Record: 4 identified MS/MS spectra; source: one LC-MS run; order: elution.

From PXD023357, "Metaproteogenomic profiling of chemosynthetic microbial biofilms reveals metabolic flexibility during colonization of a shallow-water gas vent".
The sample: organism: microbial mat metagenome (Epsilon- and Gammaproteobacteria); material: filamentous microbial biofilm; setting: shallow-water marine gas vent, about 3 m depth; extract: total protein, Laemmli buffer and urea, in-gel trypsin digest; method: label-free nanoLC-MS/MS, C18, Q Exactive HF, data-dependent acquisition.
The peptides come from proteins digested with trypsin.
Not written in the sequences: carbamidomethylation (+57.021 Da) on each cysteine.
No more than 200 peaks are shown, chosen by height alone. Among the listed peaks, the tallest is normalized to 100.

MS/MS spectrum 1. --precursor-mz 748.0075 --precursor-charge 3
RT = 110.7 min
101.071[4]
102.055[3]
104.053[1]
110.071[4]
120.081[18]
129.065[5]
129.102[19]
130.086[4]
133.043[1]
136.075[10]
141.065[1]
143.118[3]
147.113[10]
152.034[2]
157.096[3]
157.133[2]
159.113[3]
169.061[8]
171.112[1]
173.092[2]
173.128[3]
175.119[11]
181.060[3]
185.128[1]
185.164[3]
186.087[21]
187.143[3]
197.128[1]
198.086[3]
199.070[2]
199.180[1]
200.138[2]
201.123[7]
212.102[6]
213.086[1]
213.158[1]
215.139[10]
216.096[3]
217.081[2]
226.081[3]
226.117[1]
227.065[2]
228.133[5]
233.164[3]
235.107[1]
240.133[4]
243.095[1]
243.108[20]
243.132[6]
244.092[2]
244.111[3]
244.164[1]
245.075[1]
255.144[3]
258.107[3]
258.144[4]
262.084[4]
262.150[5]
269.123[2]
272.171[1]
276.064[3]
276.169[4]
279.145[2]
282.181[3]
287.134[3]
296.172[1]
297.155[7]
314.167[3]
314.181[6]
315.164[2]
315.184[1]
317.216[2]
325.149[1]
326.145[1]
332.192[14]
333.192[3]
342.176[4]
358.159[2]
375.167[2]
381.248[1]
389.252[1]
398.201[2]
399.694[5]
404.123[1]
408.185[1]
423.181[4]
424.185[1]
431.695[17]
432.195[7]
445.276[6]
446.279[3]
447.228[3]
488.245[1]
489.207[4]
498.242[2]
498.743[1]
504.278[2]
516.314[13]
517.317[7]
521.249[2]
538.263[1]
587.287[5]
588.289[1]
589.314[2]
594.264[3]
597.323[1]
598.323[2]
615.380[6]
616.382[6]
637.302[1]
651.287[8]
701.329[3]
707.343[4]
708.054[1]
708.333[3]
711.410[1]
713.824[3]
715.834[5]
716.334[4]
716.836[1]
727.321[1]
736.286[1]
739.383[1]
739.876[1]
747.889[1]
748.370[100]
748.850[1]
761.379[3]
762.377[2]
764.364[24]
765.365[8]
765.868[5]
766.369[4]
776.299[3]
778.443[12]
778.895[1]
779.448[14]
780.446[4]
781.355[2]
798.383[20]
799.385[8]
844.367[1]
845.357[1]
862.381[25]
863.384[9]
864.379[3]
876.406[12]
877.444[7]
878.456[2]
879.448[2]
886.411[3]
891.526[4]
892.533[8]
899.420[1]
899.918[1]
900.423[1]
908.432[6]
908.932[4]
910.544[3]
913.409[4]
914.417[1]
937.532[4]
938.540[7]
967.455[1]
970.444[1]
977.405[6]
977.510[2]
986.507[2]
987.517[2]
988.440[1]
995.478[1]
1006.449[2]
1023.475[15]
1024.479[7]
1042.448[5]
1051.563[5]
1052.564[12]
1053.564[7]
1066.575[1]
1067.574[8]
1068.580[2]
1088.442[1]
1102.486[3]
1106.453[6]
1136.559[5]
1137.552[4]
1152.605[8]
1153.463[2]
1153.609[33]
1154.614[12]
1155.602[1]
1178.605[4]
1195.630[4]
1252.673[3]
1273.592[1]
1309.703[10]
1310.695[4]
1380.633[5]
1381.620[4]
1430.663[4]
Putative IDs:
1) FKIDEQDFIEDPNGM(ox)NASR | 99%
Calculated mass: 2241.0008 Da
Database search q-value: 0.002
Observed mass: 2241.001 Da
Explained peaks: 175.12 is y1; 262.15 is y2; 447.23 is y4; 594.26 is y5; 651.29 is y6; 326.15 is y6^2; 862.38 is y8; 431.70 is y8^2; 977.41 is y9; 489.21 is y9^2; 1106.45 is y10; 276.17 is b2; 389.25 is b3; 504.28 is b4; 761.38 is b6; 876.41 is b7; 1023.48 is b8; 1136.56 is b9; 1380.63 is b11; 587.29 is y6-CH4SO; 701.33 is y7-CH4SO; 798.38 is y8-CH4SO; 844.37 is y8-H2O; 845.36 is y8-NH3; 399.69 is y8-CH4SO^2; 423.18 is y8-NH3^2; 913.41 is y9-CH4SO; 1042.45 is y10-CH4SO; 1088.44 is y10-H2O; 1006.45 is b8-NH3; 995.48 is a8; 269.12 is internal-PNG; 358.16 is internal-IDE; 101.07 is Imm-Q; 102.06 is Imm-E; 104.05 is Imm-M; 120.08 is Imm-F; 432.20 is y8^2 13C; 588.29 is y6-CH4SO 13C; 762.38 is b6 13C; 799.39 is y8-CH4SO 13C; 863.38 is y8 13C; 864.38 is y8 13C2; 914.42 is y9-CH4SO 13C; 1024.48 is b8 13C; 1137.55 is b9 13C
Another precursor seems to contribute: GQGVTCIYVAIGQK [z=2] - 147.11 is y1; 186.09 is b2; 243.11 is b3; 332.19 is y3; 342.18 is b4; 445.28 is y4; 516.31 is y5; 615.38 is y6; 716.33 is b7; 778.44 is y7; 891.53 is y8; 1051.56 is y9; 1152.61 is y10

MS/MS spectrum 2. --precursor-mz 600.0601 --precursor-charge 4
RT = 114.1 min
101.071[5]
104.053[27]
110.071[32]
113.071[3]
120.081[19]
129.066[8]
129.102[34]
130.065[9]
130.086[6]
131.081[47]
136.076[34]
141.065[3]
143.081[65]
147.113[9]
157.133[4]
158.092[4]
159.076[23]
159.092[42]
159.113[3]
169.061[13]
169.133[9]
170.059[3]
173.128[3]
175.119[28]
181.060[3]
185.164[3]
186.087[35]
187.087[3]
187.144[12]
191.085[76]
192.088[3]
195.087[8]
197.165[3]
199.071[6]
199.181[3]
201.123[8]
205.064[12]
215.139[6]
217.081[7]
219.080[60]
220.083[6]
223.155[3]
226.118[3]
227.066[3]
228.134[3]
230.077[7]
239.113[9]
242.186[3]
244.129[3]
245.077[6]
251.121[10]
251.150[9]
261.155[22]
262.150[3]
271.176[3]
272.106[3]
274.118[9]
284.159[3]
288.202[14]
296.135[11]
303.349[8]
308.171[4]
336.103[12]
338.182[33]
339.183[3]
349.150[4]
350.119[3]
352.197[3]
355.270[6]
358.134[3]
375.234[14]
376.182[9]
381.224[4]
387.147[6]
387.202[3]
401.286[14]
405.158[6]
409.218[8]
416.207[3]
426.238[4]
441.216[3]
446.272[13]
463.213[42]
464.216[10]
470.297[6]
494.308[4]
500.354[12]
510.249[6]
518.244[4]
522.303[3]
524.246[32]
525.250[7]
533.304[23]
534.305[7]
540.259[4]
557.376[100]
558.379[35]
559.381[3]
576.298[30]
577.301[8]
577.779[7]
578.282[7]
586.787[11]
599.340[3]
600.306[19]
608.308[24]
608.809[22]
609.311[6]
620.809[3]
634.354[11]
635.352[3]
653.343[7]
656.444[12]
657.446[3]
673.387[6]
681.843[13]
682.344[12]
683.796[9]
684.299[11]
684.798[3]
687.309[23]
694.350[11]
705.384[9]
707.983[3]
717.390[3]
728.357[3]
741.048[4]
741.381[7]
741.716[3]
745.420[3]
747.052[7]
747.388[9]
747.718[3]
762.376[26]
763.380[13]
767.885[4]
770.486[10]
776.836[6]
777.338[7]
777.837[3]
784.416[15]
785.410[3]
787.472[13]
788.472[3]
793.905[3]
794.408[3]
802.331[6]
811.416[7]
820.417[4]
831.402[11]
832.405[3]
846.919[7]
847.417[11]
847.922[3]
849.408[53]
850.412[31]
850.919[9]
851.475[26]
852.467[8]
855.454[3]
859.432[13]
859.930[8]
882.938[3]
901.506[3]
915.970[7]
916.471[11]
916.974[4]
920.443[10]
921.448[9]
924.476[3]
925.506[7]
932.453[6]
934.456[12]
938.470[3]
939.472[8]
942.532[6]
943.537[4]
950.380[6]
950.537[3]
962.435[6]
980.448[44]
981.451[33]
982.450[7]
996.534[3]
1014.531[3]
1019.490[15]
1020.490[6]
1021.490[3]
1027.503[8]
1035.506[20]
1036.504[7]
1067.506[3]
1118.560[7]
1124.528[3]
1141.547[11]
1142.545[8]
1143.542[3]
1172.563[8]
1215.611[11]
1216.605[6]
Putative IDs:
1) SALTGHLMLSTLHTNDATSAISR | 99%
Calculated mass: 2396.2118 Da
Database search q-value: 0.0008
Observed mass: 2396.211 Da
Explained peaks: 175.12 is y1; 262.15 is y2; 375.23 is y3; 446.27 is y4; 533.30 is y5; 634.35 is y6; 705.38 is y7; 820.42 is y8; 934.46 is y9; 1035.51 is y10; 1172.56 is y11; 586.79 is y11^2; 793.91 is y15^2; 859.43 is y16^2; 915.97 is y17^2; 747.05 is y21^3; 159.08 is b2; 811.42 is b8; 846.92 is b16^2; 158.09 is y1-NH3; 577.78 is y11-H2O^2; 728.36 is y14-H2O^2; 141.07 is b2-H2O; 131.08 is a2; 104.05 is Imm-M; 110.07 is Imm-H; 534.31 is y5 13C; 578.28 is y11-H2O^2 13C; 635.35 is y6 13C; 747.39 is y21^3 13C; 747.72 is y21^3 13C2; 794.41 is y15^2 13C; 847.42 is b16^2 13C; 847.92 is b16^2 13C2; 859.93 is y16^2 13C; 916.47 is y17^2 13C; 916.97 is y17^2 13C2; 1036.50 is y10 13C
Another precursor seems to contribute: M(ox)GMVFPVSTHNYELR [z=3] - 205.06 is b2; 288.20 is y2; 336.10 is b3; 694.35 is y5; 932.45 is y7; 1019.49 is y8; 1118.56 is y9; 1215.61 is y10

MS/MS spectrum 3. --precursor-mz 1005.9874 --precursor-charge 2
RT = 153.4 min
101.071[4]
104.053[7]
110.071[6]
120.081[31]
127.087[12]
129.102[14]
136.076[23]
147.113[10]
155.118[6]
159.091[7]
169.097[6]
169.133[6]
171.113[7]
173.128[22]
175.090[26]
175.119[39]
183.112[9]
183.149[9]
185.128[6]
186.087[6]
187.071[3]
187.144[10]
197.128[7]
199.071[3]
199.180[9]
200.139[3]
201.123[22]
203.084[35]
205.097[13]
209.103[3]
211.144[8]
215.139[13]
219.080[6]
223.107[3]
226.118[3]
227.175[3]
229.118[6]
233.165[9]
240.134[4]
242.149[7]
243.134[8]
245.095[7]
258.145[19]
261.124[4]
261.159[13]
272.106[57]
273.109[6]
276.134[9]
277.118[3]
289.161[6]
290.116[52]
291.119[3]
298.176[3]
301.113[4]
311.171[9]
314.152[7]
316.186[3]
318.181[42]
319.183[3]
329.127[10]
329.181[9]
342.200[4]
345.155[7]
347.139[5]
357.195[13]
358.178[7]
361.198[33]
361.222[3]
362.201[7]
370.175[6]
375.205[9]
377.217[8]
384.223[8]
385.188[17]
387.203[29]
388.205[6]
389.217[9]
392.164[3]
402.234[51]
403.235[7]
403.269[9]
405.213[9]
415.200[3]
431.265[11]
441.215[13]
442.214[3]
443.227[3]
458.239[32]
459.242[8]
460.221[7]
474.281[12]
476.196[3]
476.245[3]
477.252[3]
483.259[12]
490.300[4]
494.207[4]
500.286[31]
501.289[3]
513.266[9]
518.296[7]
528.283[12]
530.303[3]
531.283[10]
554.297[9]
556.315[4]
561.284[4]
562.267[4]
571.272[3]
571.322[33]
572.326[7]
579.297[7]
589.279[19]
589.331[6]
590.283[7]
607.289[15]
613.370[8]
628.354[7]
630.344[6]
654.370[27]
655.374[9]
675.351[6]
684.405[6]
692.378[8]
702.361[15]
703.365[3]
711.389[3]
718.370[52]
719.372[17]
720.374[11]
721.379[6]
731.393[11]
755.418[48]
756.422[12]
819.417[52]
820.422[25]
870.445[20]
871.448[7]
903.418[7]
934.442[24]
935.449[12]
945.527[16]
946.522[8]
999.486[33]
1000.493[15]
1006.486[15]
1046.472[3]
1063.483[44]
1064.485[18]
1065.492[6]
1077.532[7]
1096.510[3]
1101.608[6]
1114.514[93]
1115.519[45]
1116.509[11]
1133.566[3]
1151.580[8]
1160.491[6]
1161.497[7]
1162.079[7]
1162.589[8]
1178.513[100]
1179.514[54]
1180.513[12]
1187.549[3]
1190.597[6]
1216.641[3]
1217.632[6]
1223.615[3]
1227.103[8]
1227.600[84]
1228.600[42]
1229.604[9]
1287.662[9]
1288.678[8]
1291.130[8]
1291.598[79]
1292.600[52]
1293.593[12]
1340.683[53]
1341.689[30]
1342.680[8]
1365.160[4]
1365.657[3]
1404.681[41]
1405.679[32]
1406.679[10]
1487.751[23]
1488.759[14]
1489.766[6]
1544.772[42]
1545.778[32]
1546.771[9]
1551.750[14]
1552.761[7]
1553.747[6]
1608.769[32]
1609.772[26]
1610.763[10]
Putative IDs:
1) AMSIGFLIDEDTPM(ox)IWR | 99%
Calculated mass: 2009.9591 Da
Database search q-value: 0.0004
Observed mass: 2009.960 Da
Explained peaks: 175.12 is y1; 361.20 is y2; 474.28 is y3; 718.37 is y5; 819.42 is y6; 934.44 is y7; 1063.48 is y8; 1178.51 is y9; 1291.60 is y10; 1404.68 is y11; 1551.75 is y12; 1608.77 is y13; 203.08 is b2; 290.12 is b3; 460.22 is b5; 607.29 is b6; 1077.53 is b10; 654.37 is y5-CH4SO; 755.42 is y6-CH4SO; 870.45 is y7-CH4SO; 999.49 is y8-CH4SO; 1114.51 is y9-CH4SO; 1160.49 is y9-H2O; 1227.60 is y10-CH4SO; 1340.68 is y11-CH4SO; 1487.75 is y12-CH4SO; 1544.77 is y13-CH4SO; 272.11 is b3-H2O; 385.19 is b4-H2O; 589.28 is b6-H2O; 702.36 is b7-H2O; 175.09 is a2; 579.30 is a6; 171.11 is internal-IG; 173.13 is internal-SI-CO; 183.11 is internal-SI-H2O; 199.18 is internal-LI-CO; 201.12 is internal-SI; 205.10 is internal-GF; 219.08 is internal-MS; 227.18 is internal-LI; 229.12 is internal-ID; 233.17 is internal-FL-CO; 240.13 is internal-SIG-H2O; 245.10 is internal-PM(ox); 258.15 is internal-SIG; 261.12 is internal-M(ox)I; 261.16 is internal-FL; 318.18 is internal-IGF; 342.20 is internal-LID; 358.18 is internal-PM(ox)I; 405.21 is internal-SIGF; 431.27 is internal-IGFL; 104.05 is Imm-M; 120.08 is Imm-F; 159.09 is Imm-W; 273.11 is b3-H2O 13C; 291.12 is b3 13C; 319.18 is internal-IGF 13C; 362.20 is y2 13C; 590.28 is b6-H2O 13C; 655.37 is y5-CH4SO 13C; 703.37 is b7-H2O 13C; 719.37 is y5 13C; 720.37 is y5 13C2; 721.38 is y5 13C3; 756.42 is y6-CH4SO 13C; 820.42 is y6 13C; 871.45 is y7-CH4SO 13C; 935.45 is y7 13C; 1000.49 is y8-CH4SO 13C; 1064.49 is y8 13C; 1065.49 is y8 13C2; 1115.52 is y9-CH4SO 13C; 1161.50 is y9-H2O 13C; 1179.51 is y9 13C; 1180.51 is y9 13C2; 1228.60 is y10-CH4SO 13C; 1229.60 is y10-CH4SO 13C2; 1292.60 is y10 13C; 1293.59 is y10 13C2; 1341.69 is y11-CH4SO 13C; 1405.68 is y11 13C; 1406.68 is y11 13C2; 1488.76 is y12-CH4SO 13C; 1489.77 is y12-CH4SO 13C2; 1545.78 is y13-CH4SO 13C; 1546.77 is y13-CH4SO 13C2; 1552.76 is y12 13C; 1609.77 is y13 13C; 1610.76 is y13 13C2

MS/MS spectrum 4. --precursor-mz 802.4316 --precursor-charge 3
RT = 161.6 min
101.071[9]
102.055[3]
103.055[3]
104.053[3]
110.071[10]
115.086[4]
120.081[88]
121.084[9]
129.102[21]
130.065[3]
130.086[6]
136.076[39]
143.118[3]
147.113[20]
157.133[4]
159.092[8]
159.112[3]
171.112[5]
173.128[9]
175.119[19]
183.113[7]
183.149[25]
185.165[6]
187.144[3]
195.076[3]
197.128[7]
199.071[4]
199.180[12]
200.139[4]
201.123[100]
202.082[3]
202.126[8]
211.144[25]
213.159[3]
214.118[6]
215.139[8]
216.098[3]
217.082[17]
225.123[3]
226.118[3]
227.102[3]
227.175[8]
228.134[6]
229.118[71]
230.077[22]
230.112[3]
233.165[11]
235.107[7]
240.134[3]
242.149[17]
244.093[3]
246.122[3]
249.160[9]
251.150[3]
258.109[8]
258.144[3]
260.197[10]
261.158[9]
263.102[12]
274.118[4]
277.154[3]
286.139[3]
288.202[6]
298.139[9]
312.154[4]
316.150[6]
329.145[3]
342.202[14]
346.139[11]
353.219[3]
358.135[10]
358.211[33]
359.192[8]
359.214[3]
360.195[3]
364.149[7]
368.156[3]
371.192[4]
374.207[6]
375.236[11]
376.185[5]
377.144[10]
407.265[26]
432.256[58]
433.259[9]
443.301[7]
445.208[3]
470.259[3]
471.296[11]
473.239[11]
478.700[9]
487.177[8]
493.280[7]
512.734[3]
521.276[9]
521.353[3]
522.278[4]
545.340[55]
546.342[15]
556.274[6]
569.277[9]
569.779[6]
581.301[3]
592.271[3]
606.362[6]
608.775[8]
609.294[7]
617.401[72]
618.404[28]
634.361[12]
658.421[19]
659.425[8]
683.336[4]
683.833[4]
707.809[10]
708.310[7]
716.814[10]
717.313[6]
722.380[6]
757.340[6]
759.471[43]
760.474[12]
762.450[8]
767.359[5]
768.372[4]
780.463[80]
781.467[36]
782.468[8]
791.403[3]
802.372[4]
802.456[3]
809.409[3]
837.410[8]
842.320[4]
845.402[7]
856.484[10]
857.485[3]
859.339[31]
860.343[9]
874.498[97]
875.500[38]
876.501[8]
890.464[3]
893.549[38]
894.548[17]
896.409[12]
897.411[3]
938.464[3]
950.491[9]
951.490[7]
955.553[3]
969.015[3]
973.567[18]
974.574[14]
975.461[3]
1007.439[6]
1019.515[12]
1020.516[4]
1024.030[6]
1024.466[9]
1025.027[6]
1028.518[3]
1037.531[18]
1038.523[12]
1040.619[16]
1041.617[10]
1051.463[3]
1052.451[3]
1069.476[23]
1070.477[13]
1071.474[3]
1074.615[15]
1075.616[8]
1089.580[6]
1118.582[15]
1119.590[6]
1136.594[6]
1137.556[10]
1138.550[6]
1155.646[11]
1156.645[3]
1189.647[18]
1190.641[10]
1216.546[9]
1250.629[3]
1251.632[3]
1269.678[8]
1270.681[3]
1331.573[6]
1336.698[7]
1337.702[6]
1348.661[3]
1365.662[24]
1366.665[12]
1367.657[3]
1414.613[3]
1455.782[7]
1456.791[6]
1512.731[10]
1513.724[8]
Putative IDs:
1) DLLQETHLSVNDFIYPLFIK | 99%
Calculated mass: 2404.2678 Da
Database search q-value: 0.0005
Observed mass: 2404.273 Da
Explained peaks: 147.11 is y1; 260.20 is y2; 407.27 is y3; 617.40 is y5; 780.46 is y6; 893.55 is y7; 1040.62 is y8; 1155.65 is y9; 1269.68 is y10; 1455.78 is y12; 229.12 is b2; 342.20 is b3; 470.26 is b4; 837.41 is b7; 950.49 is b8; 1037.53 is b9; 1136.59 is b10; 1250.63 is b11; 1365.66 is b12; 683.34 is b12^2; 1512.73 is b13; 129.10 is y1-H2O; 130.09 is y1-NH3; 1024.03 is y17-NH3^2; 1019.52 is b9-H2O; 1118.58 is b10-H2O; 201.12 is a2; 809.41 is a7; 183.15 is internal-PL-CO; 199.18 is internal-LL-CO; 202.08 is internal-ND-CO; 211.14 is internal-PL; 214.12 is internal-VN; 227.18 is internal-LL; 230.08 is internal-ND; 230.11 is internal-QE-CO; 233.17 is internal-FI-CO; 235.11 is internal-DF-CO; 242.15 is internal-LQ; 249.16 is internal-IY-CO; 251.15 is internal-HL; 258.11 is internal-QE; 261.16 is internal-FI; 263.10 is internal-DF; 277.15 is internal-IY; 329.15 is internal-VND; 358.21 is internal-PLF; 368.16 is internal-ETH; 371.19 is internal-LQE; 374.21 is internal-IYP; 376.19 is internal-DFI; 377.14 is internal-NDF; 471.30 is internal-PLFI; 521.28 is internal-FIYP; 101.07 is Imm-Q; 102.06 is Imm-E; 110.07 is Imm-H; 120.08 is Imm-F; 136.08 is Imm-Y; 121.08 is Imm-F 13C; 202.13 is a2 13C; 359.21 is internal-PLF 13C; 522.28 is internal-FIYP 13C; 618.40 is y5 13C; 683.83 is b12^2 13C; 781.47 is y6 13C; 782.47 is y6 13C2; 894.55 is y7 13C; 951.49 is b8 13C; 1020.52 is b9-H2O 13C; 1041.62 is y8 13C; 1119.59 is b10-H2O 13C; 1156.65 is y9 13C; 1251.63 is b11 13C; 1270.68 is y10 13C; 1366.67 is b12 13C; 1367.66 is b12 13C2; 1456.79 is y12 13C; 1513.72 is b13 13C